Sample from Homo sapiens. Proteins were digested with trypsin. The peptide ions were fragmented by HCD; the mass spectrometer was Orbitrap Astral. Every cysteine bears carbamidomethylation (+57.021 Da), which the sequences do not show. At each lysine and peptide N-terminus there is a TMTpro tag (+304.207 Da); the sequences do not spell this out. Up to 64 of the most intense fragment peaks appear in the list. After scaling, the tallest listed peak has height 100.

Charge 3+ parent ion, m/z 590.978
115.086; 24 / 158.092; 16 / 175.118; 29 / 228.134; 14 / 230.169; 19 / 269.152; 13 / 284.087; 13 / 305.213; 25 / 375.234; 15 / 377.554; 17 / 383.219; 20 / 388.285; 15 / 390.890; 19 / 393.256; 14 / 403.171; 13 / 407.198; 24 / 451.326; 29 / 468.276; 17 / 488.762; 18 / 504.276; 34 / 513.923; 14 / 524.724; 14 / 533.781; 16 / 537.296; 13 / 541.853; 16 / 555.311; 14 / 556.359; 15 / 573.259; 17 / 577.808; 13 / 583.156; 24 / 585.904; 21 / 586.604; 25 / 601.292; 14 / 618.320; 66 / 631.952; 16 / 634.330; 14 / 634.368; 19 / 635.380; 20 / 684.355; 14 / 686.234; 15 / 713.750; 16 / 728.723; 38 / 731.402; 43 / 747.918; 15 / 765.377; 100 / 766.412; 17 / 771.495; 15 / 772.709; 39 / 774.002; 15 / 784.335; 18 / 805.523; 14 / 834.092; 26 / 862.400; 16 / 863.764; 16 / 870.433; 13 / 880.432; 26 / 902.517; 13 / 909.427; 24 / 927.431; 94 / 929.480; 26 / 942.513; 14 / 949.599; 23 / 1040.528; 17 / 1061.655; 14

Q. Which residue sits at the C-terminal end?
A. R, that is, arginine.

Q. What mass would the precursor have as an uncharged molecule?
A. Multiplying (m/z − 1.00728) by 3 gives a neutral mass of 1769.912 Da.

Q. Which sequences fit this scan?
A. YSEEGGLINESLR
Certainty: 99%

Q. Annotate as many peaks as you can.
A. y1-NH3 at 158.092, y1 at 175.118, internal GGL at 228.134, cleaved tag at 305.213, y3 at 375.234, b1 at 468.276, y4 at 504.276, b2-H2O at 537.296, b2 at 555.311, y5-NH3 at 601.292, y5 at 618.320, b3 at 684.355, y6 at 731.402, b6-H2O at 909.427, b6 at 927.431, b7 at 1040.528